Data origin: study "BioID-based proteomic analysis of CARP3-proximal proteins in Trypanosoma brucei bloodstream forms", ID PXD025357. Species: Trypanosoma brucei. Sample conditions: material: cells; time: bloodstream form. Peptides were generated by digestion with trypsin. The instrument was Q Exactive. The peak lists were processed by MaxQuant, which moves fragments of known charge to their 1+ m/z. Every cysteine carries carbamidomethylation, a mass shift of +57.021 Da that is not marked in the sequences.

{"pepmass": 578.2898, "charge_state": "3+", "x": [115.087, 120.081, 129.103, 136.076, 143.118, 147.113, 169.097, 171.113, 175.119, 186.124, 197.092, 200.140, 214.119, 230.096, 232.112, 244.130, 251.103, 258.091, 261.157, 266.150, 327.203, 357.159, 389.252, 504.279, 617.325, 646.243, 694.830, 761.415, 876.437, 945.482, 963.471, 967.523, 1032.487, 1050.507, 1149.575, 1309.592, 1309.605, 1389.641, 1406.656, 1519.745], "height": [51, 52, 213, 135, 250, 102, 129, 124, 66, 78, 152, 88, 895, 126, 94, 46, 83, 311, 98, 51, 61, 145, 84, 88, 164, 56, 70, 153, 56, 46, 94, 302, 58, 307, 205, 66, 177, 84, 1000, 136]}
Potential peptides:
- VNLPCVSSDGTVDKNK [99%]
PTMs: only the fixed ones
Molecular formula: C71H121N21O27S
Calculated monoisotopic mass: 1731.8461 Da
Matched intensity: 73%
Source protein: Ubiquitin-conjugating enzyme, putative (Tb11.02.0815, Q386I0)
Labelled peaks: 147.113 -> y1, 261.157 -> y2, 389.252 -> y3, 504.279 -> y4, 761.415 -> y7, 876.437 -> y8, 963.471 -> y9, 1050.507 -> y10, 1149.575 -> y11, 1309.605 -> y12, 1406.656 -> y13, 1519.745 -> y14, 214.119 -> b2, 327.203 -> b3, 129.103 -> y1-H2O, 244.130 -> y2-NH3, 1032.487 -> y10-H2O, 1389.641 -> y13-NH3, 694.830 -> y13-H2O²⁺, 197.092 -> b2-NH3, 186.124 -> a2, 230.096 -> internal PC-CO, 258.091 -> internal PC, 357.159 -> internal PCV